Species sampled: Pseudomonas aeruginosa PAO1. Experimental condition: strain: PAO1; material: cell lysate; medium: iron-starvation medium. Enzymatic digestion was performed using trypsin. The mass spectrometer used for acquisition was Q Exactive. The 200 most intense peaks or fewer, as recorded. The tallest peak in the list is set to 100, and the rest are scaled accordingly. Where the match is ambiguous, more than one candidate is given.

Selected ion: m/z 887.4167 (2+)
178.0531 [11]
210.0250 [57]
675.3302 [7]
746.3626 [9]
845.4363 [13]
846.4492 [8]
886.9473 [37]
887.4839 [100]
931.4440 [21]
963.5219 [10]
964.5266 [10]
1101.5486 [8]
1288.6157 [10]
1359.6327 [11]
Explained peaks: {"675.3302": "y7", "746.3626": "y8", "931.4440": "y10", "1288.6157": "y13", "1359.6327": "y14"}
Peptide call: GASQAAEDINAAGGIN(deam)GEK (0.80)
Neutral mass: 1772.819 Da